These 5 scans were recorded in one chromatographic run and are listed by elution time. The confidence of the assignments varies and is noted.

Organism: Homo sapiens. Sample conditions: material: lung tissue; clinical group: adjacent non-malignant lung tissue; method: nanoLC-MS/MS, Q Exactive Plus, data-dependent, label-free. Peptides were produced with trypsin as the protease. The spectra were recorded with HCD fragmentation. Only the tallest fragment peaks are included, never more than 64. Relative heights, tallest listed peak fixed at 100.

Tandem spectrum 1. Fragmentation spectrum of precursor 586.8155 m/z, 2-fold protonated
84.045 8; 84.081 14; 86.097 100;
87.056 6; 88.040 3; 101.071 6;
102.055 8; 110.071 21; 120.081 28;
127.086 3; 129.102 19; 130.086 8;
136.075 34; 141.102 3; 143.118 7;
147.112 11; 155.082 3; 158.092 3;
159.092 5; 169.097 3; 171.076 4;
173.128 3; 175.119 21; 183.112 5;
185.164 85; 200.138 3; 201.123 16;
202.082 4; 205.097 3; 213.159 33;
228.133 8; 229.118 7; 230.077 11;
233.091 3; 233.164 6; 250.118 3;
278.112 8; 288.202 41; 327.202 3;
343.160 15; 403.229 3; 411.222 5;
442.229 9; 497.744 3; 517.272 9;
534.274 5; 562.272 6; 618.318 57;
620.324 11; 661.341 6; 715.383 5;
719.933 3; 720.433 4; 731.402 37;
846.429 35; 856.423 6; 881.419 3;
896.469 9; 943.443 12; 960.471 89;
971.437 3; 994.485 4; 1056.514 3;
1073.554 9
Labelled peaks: 175.119 y1 +R, 288.202 y2 +L, 403.229 y3 +D, 517.272 y4 +N, 618.318 y5 +T, 731.402 y6 +I, 846.429 y7 +N[+0.9840], 960.471 y8 +N, 1073.554 y9 +L, 213.159 b2 +VL, 327.202 b3 +N, 442.229 b4 +N[+0.9840], 158.092 y1-NH3, 943.443 y8-NH3, 185.164 a2, 200.138 int(LN-CO), 201.123 int(N[+0.9840]I-CO), 202.082 int(NN[+0.9840]-CO), 228.133 int(LN), 229.118 int(N[+0.9840]I), 230.077 int(NN[+0.9840]), 343.160 int(LNN[+0.9840]), 86.097 immonium L/I, 87.056 immonium N, 88.040 immonium D
Match: VLNN[+0.9840]ITNDLR
Reliability: 0.99
Not ruled out: n/a
Precursor neutral mass: 1171.616 Da

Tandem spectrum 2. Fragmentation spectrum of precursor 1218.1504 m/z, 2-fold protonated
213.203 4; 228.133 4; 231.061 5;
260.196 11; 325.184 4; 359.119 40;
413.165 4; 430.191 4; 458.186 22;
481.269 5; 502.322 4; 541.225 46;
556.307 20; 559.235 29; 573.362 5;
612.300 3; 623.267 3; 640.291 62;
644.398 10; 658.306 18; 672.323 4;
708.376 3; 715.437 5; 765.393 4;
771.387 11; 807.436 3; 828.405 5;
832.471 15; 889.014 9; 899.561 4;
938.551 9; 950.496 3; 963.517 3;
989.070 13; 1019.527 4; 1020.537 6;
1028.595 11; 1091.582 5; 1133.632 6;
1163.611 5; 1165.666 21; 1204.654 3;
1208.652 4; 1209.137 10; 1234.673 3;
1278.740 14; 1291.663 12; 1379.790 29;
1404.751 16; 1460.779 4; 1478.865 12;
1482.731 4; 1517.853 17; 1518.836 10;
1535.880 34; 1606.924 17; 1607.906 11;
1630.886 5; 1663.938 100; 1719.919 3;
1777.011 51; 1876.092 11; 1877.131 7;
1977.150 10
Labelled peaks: 260.196 y2 +LK, 502.322 y4 +EL, 573.362 y5 +A, 644.398 y6 +A, 715.437 y7 +A, 899.561 y9 +AL, 1028.595 y10 +E, 1165.666 y11 +H, 1278.740 y12 +L, 1379.790 y13 +T, 1478.865 y14 +V, 1535.880 y15 +G, 1606.924 y16 +A, 1663.938 y17 +G, 832.471 y17++, 1777.011 y18 +I, 889.014 y18++, 1876.092 y19 +V, 938.551 y19++, 1977.150 y20 +T, 989.070 y20++, 231.061 b2 +DD, 359.119 b3 +Q, 458.186 b4 +V, 559.235 b5 +T, 658.306 b6 +V, 771.387 b7 +I, 828.405 b8 +G, 1517.853 y15-H2O, 1518.836 y15-NH3, 541.225 b5-H2O, 640.291 b6-H2O, 430.191 a4, 1208.652 prec-H2O++, 1209.137 prec-NH3++, 228.133 int(QV)
Match: DDQVTVIGAGVTLHEALAAAELLK picked at isotope +1
Reliability: 0.90
Not ruled out: n/a
Precursor neutral mass: 2434.286 Da (M+1 peak)

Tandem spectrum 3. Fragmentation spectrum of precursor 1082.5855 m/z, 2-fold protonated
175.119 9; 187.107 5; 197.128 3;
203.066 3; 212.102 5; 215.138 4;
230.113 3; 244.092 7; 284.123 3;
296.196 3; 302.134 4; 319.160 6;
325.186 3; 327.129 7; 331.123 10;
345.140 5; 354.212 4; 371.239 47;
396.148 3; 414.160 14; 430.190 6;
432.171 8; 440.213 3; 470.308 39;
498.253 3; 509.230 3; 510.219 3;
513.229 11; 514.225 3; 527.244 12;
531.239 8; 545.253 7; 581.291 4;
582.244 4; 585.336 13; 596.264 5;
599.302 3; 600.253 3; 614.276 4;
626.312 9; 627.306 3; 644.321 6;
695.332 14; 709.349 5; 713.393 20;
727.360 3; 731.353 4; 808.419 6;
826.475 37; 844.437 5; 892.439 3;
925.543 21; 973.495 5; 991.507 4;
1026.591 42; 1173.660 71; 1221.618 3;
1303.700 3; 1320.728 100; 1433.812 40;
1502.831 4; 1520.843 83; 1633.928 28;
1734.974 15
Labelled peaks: 175.119 y1 +R, 371.239 y3 +PV, 470.308 y4 +V, 585.336 y5 +D, 713.393 y6 +Q, 826.475 y7 +L, 925.543 y8 +V, 1026.591 y9 +T, 1173.660 y10 +F, 1320.728 y11 +F, 1433.812 y12 +L, 1520.843 y13 +S, 1633.928 y14 +L, 1734.974 y15 +T, 187.107 b2 +VS, 302.134 b3 +N[+0.9840], 430.190 b4 +Q, 531.239 b5 +T, 644.321 b6 +L, 731.353 b7 +S, 844.437 b8 +L, 991.507 b9 +F, 354.212 y3-NH3, 1303.700 y11-NH3, 1502.831 y13-H2O, 284.123 b3-H2O, 513.229 b5-H2O, 626.312 b6-H2O, 973.495 b9-H2O, 1221.618 b11-H2O, 197.128 int(VP), 203.066 int(SN[+0.9840]), 212.102 int(QT-H2O), 215.138 int(TL), 230.113 int(QT), 244.092 int(N[+0.9840]Q), 296.196 int(VPV), 327.129 int(N[+0.9840]QT-H2O), 331.123 int(SN[+0.9840]Q), 345.140 int(N[+0.9840]QT), 432.171 int(SN[+0.9840]QT), 440.213 int(QDVP)
Match: VSN[+0.9840]QTLSLFFTVLQDVPVR
Reliability: 0.98
Not ruled out: n/a
Precursor neutral mass: 2163.156 Da

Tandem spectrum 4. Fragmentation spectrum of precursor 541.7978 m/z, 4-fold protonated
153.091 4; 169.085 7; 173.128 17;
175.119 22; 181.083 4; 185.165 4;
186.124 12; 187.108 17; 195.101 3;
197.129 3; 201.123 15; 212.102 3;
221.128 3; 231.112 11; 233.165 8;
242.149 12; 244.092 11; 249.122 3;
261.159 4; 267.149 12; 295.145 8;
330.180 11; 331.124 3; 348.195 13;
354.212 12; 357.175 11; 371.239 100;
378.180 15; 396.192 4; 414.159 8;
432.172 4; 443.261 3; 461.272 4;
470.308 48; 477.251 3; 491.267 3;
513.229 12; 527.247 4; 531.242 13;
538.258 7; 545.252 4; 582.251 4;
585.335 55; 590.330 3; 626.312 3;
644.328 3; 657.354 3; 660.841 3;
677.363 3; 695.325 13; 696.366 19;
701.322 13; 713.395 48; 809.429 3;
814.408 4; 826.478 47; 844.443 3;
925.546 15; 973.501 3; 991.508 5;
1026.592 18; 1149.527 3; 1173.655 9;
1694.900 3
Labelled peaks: 175.119 y1 +R, 371.239 y3 +PV, 186.124 y3++, 470.308 y4 +V, 585.335 y5 +D, 713.395 y6 +Q, 826.478 y7 +L, 925.546 y8 +V, 1026.592 y9 +T, 1173.655 y10 +F, 187.108 b2 +VS, 531.242 b5 +N[+0.9840]QT, 644.328 b6 +L, 844.443 b8 +SL, 991.508 b9 +F, 354.212 y3-NH3, 696.366 y6-NH3, 348.195 y6-H2O++, 513.229 b5-H2O, 626.312 b6-H2O, 973.501 b9-H2O, 173.128 int(LS-CO), 197.129 int(VP), 201.123 int(LS), 221.128 int(FT-CO), 231.112 int(FT-H2O), 233.165 int(LF-CO), 242.149 int(LQ), 244.092 int(N[+0.9840]Q), 249.122 int(FT), 261.159 int(LF), 267.149 int(FF-CO), 295.145 int(FF), 331.124 int(SN[+0.9840]Q), 357.175 int(LQD), 378.180 int(FFT-H2O), 396.192 int(FFT), 432.172 int(SN[+0.9840]QT), 461.272 int(LSLF)
Match: VSN[+0.9840]QTLSLFFTVLQDVPVR
Reliability: 0.60
Not ruled out: VSNQ[+0.9840]TLSLFFTVLQDVPVR 0.35
Same sequence; the site is what is uncertain.
Precursor neutral mass: 2163.162 Da

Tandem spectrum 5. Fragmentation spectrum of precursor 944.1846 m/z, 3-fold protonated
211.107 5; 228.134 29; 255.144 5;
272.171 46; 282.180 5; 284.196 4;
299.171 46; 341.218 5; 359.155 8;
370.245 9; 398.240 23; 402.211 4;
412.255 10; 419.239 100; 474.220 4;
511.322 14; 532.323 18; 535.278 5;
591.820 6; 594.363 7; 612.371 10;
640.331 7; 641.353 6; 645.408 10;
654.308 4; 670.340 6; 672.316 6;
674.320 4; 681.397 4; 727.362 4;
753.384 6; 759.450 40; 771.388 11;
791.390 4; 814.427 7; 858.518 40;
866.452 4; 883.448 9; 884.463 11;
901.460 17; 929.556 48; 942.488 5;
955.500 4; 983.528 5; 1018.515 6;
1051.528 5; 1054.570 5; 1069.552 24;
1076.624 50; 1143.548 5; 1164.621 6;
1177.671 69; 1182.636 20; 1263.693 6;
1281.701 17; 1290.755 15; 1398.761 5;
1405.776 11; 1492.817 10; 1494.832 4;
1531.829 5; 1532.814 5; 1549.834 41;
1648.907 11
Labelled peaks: 272.171 y2 +PR, 419.239 y3 +F, 532.323 y4 +I, 645.408 y5 +L, 759.450 y6 +N, 858.518 y7 +V, 929.556 y8 +A, 1076.624 y9 +F, 1177.671 y10 +T, 1290.755 y11 +I, 1405.776 y12 +N[+0.9840], 1492.817 y13 +S, 1549.834 y14 +G, 1648.907 y15 +V, 228.134 b2 +VQ, 299.171 b3 +A, 398.240 b4 +V, 511.322 b5 +L, 612.371 b6 +T, 814.427 b8 +SD, 901.460 b9 +S, 1069.552 b11 +PA, 1182.636 b12 +L, 1281.701 b13 +V, 255.144 y2-NH3, 402.211 y3-NH3, 1531.829 y14-H2O, 1532.814 y14-NH3, 211.107 b2-NH3, 594.363 b6-H2O, 681.397 b7-H2O, 883.448 b9-H2O, 1164.621 b12-H2O, 1263.693 b13-H2O, 370.245 a4, 282.180 int(PAL), 284.196 int(AVL), 341.218 int(NLI), 359.155 int(VGSN[+0.9840]), 412.255 int(QAVL)
Match: VQAVLTSDSPALVGSN[+0.9840]ITFAVNLIFPR
Reliability: 0.99
Not ruled out: n/a
Precursor neutral mass: 2829.532 Da